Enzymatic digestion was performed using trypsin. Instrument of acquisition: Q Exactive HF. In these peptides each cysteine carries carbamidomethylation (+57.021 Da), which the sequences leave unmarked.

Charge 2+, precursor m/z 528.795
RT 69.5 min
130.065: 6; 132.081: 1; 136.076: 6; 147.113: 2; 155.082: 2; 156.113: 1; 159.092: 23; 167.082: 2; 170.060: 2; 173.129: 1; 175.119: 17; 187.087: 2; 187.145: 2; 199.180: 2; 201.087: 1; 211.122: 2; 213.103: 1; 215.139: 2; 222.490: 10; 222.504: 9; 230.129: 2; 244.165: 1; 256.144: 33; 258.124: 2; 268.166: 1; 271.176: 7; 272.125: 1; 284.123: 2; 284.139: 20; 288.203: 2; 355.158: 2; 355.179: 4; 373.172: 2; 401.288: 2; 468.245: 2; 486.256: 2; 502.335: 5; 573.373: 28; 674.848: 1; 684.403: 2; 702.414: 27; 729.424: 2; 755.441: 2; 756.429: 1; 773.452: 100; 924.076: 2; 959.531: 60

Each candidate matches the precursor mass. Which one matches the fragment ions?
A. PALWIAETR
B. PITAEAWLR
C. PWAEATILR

C; PWAEATILR. Totals of matched b and y ions: 2 for A, 3 for B and 10 for C.

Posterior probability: 99%
Fragment matches: 159.092 = Imm-W, 175.119 = y1+, 187.145 = internal TI-CO, 201.087 = internal AE, 215.139 = internal TI, 230.129 = internal WA-CO, 256.144 = a2+, 258.124 = internal WA, 271.176 = y2-NH3+, 272.125 = internal AEA, 284.139 = b2+, 288.203 = y2+, 355.179 = b3+, 373.172 = internal AEAT, 401.288 = y3+, 502.335 = y4+, 573.373 = y5+, 684.403 = y6-H2O+, 702.414 = y6+, 755.441 = y7-H2O+, 756.429 = y7-NH3+, 773.452 = y7+, 959.531 = y8+